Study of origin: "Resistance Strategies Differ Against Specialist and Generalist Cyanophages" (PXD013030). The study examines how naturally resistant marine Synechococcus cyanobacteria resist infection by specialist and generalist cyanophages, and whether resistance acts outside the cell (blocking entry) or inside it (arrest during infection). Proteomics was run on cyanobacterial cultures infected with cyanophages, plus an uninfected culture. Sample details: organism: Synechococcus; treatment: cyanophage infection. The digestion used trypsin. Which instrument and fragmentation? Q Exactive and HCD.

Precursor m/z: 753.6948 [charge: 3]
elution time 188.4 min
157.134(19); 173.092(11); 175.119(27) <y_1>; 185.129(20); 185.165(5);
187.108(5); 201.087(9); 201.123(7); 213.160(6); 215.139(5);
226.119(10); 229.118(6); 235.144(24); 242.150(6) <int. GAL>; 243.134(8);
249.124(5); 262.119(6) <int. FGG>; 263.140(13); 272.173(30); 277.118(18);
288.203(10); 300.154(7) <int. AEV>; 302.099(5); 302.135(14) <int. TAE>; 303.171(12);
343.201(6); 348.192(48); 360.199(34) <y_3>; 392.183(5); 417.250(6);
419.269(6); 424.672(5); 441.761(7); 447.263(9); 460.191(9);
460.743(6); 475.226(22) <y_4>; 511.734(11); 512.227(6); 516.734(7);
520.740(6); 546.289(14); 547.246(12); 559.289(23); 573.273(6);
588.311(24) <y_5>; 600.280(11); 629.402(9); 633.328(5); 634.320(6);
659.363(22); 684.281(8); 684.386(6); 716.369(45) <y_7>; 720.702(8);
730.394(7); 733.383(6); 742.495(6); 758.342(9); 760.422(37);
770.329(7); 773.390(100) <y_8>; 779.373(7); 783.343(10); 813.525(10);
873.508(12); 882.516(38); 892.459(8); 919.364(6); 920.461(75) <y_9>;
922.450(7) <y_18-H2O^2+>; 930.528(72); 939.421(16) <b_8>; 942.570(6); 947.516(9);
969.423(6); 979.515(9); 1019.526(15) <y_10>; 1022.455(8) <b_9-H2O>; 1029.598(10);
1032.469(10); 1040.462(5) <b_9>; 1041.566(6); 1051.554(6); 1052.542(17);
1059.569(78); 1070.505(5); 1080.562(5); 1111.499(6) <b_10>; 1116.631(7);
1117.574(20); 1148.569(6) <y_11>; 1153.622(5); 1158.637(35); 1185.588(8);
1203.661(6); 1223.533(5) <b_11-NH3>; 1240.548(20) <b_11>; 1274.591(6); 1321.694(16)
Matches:
1. YSFEQQGVTAEVFGGALDGQR (prob. 99%)
Formula: C99H147N27O34; Calculated mass: 2258.0604 Da; Precursor mass error: +1.0 ppm; Intensity explained: 31%; Bond coverage: 11 of 20; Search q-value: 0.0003; Observed mass: 2258.063 Da; Residues whose order the peaks leave open: Y1-V8, G15-A16, G19-Q20
Further peaks fit a co-eluting peptide: ALYVEGLTIEELR (2+), giving b_2 185.129, y_2 288.203, b_3 348.192, b_4 447.263, y_4 546.289, b_6 633.328, y_6 760.422, y_7 873.508, y_8 930.528, y_9 1059.569, y_10 1158.637, y_11 1321.694